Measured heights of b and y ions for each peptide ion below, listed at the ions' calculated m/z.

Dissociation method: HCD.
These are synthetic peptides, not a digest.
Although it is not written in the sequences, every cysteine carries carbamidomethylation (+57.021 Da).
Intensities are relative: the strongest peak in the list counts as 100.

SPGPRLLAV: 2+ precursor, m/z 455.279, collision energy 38
118.086	37	y1
185.092	19	b2
189.123	26	y2
242.114	5	b3
248.137	2	b5^2+
304.679	5	b6^2+
361.221	2	b7^2+
411.763	7	y8^2+
495.267	13	b5
571.393	3	y5
608.352	22	b6
668.445	31	y6
721.436	20	b7
725.467	100	y7
792.473	14	b8
822.520	10	y8

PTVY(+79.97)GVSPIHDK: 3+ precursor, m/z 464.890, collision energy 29
147.113	27	y1
199.108	15	b2
256.645	2	y4^2+
262.140	16	y2
298.176	10	b3
305.171	62	y5^2+
348.687	34	y6^2+
399.199	55	y3
512.283	23	y4
541.206	20	b4
548.247	2	y9^2+
597.781	3	y10^2+
598.227	48	b5
609.336	100	y5
623.779	2	b11^2+
648.305	2	y11^2+
696.367	39	y6
697.296	35	b6
784.328	7	b7
852.457	2	y8
1095.487	6	y9

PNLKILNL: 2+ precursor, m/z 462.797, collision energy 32
132.102	52	y1
212.103	100	b2
246.145	43	y2
325.187	60	b3
340.229	8	b6^2+
359.229	7	y3
397.250	7	b7^2+
453.282	42	b4
566.366	60	b5
600.408	31	y5
679.450	39	b6
713.492	27	y6
793.493	22	b7
827.535	40	y7

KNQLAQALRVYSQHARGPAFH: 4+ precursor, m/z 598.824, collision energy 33
156.077	100	y1
243.145	4	b2
303.145	6	y2
371.204	2	b3
378.201	1	y7^2+
446.730	2	y8^2+
528.257	2	y5
554.276	2	y10^2+
570.638	2	y15^3+
613.324	3	y16^3+
635.807	1	y11^2+
637.003	10	y17^3+
674.698	8	y18^3+
684.358	2	y6
685.342	1	y12^2+
697.384	7	b19^3+
717.384	6	y19^3+
746.407	10	b20^3+
755.395	16	y7
819.934	1	y14^2+
855.453	3	y15^2+
892.454	2	y8
919.482	4	y16^2+
955.001	9	y17^2+
1011.543	6	y18^2+
1045.572	2	b19^2+

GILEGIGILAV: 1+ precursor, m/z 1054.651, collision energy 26
284.197	15	b3
413.239	7	b4
470.261	33	b5
583.345	53	b6
640.366	71	b7
642.419	19	y7
753.451	100	b8
866.535	46	b9
884.545	9	y9
937.572	49	b10

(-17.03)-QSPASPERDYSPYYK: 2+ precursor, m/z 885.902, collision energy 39
147.113	78	y1
199.071	2	b2
296.124	46	b3
310.176	100	y2
367.161	27	b4
454.193	18	b5
473.239	12	y3
570.292	29	y4
601.260	3	b11^2+
657.324	5	y5
659.309	2	y10^2+
680.289	1	b7
702.825	1	y11^2+
731.318	12	b13^2+
786.870	1	y13^2+
820.388	3	y6
836.390	11	b8
951.417	52	b9
1091.516	3	y8
1114.480	19	b10
1201.512	74	b11
1220.558	2	y9
1298.565	3	b12
1317.611	14	y10
1404.643	7	y11
1461.628	21	b13
1475.680	2	y12
1624.691	2	b14

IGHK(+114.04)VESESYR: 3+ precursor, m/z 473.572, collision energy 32
171.113	4	b2
175.119	16	y1
213.111	1	y3^2+
275.658	4	b4^2+
308.172	19	b3
321.148	7	y5^2+
325.193	15	b5^2+
338.182	11	y2
389.714	5	b6^2+
425.214	69	y3
433.230	2	b7^2+
550.310	13	b4
554.257	37	y4
556.273	4	y8^2+
624.802	24	y9^2+
641.289	100	y5
649.378	8	b5
653.313	30	y10^2+
770.332	58	y6
778.421	3	b6
869.400	29	y7
1111.538	10	y8

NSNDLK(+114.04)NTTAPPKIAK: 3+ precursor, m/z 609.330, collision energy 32
147.113	8	y1
202.082	16	b2
218.150	8	y2
316.125	2	b3
327.221	20	y6^2+
331.234	5	y3
362.739	3	y7^2+
431.152	7	b4
459.329	2	y4
544.236	3	b5
556.382	19	y5
641.878	5	y11^2+
653.434	100	y6
698.420	3	y12^2+
724.472	27	y7
755.933	4	y13^2+
786.374	4	b6
812.954	5	y14^2+
825.519	17	y8
856.471	4	y15^2+
926.567	9	y9
1040.610	9	y10
1282.748	3	y11

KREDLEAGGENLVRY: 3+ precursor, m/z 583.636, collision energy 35
182.081	16	y1
265.140	25	b4^2+
285.203	5	b2
321.682	10	b5^2+
338.182	51	y2
386.203	34	b6^2+
414.246	5	b3
421.722	22	b7^2+
437.251	79	y3
450.233	6	b8^2+
478.743	6	b9^2+
529.273	66	b4
543.265	11	b10^2+
550.335	48	y4
642.357	28	b5
656.828	5	b12^2+
664.378	98	y5
771.400	67	b6
793.420	22	y6
842.437	23	b7
850.442	45	y7
899.458	15	b8
907.463	100	y8
956.480	19	b9
978.500	49	y9
1085.522	7	b10
1107.543	7	y10
1199.565	3	b11